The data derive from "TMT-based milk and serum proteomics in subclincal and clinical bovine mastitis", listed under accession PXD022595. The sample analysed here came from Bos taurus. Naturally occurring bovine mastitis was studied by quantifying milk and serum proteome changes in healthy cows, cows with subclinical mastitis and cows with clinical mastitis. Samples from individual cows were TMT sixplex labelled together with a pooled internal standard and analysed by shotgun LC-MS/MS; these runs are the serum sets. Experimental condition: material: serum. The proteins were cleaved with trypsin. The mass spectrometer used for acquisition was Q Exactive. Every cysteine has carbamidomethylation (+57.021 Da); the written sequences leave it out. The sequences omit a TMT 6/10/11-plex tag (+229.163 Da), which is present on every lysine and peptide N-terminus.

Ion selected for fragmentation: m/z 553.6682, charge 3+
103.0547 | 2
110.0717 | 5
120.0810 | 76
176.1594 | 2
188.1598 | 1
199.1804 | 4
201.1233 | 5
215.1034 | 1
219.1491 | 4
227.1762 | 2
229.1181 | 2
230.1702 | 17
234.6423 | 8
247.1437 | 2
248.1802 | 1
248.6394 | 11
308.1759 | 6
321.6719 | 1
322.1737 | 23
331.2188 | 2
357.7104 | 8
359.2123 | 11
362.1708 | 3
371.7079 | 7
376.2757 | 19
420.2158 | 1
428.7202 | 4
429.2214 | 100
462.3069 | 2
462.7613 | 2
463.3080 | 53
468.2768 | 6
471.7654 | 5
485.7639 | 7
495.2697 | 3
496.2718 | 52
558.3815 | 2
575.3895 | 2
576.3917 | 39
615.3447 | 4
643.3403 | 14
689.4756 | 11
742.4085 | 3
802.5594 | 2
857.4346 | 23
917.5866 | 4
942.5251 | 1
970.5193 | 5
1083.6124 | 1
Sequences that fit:
1) EHFVDLLLSK	0.99
Molecular formula: C72[13C]8H129N15[15N]2O20; Matched intensity: 92%; Bond coverage: 9 of 9; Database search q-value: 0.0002; Order not shown by the fragments: none
What each peak is:
* 376.2757 = y1
* 463.3080 = y2
* 576.3917 = y3
* 689.4756 = y4
* 802.5594 = y5
* 917.5866 = y6
* 359.2123 = b1
* 496.2718 = b2
* 248.6394 = b2²⁺
* 643.3403 = b3
* 322.1737 = b3²⁺
* 742.4085 = b4
* 371.7079 = b4²⁺
* 857.4346 = b5
* 429.2214 = b5²⁺
* 970.5193 = b6
* 485.7639 = b6²⁺
* 1083.6124 = b7
* 558.3815 = y3-H2O
* 420.2158 = b5-H2O²⁺
* 331.2188 = a1
* 468.2768 = a2
* 615.3447 = a3
* 942.5251 = a6
* 199.1804 = LL-CO internal
* 201.1233 = LS internal
* 215.1034 = VD internal
* 219.1491 = FV-CO internal
* 227.1762 = LL internal
* 229.1181 = DL internal
* 247.1437 = FV internal
* 362.1708 = FVD internal
* 110.0717 = imm. H
* 120.0810 = imm. F
* 230.1702 = whole tag